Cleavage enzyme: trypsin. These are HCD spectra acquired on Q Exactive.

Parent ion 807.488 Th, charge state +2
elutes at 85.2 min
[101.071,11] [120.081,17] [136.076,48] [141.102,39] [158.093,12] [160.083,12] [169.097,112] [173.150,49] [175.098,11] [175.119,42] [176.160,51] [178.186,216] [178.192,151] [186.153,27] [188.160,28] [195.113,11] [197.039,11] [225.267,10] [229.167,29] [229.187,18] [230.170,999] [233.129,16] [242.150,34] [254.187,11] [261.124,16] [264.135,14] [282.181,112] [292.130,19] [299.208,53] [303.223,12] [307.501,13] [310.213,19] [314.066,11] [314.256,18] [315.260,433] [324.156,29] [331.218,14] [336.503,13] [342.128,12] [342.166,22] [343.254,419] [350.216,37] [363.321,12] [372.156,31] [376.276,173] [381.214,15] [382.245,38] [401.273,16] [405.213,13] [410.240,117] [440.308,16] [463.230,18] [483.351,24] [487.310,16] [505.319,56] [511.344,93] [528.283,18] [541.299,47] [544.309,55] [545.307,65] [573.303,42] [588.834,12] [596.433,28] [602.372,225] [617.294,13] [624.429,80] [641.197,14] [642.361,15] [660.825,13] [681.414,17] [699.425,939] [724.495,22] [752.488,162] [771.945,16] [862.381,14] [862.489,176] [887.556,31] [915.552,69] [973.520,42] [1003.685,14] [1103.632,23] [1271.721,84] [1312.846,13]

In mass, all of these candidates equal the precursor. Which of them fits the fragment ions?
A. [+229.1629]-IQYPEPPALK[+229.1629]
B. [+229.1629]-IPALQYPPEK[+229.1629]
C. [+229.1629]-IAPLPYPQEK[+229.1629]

Answer: B
How many b and y ions match? 3 for A, 13 for B and 7 for C.

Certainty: 99%
Labelled peaks:
mz,ion
230.170,cleaved tag
699.425,y4
315.260,a1
343.254,b1
602.372,y3
862.489,y5
376.276,y1
752.488,b5
410.240,int. PALQ
169.097,int. PA
282.181,int. PAL
511.344,b3
1271.721,y9
624.429,b4
915.552,b6
505.319,y2
136.076,imm(Y)
573.303,int. PALQY
973.520,y6-NH3
141.102,int. PA-CO
242.150,int. LQ
887.556,a6
324.156,int. PPE
596.433,a4
483.351,a3
1103.632,y7
724.495,a5
292.130,int. QY
681.414,y4-H2O
487.310,y2-H2O
233.129,int. YP-CO
261.124,int. YP
440.308,b2
264.135,int. QY-CO
405.213,int. LQY
195.113,int. PP
101.071,imm(Q)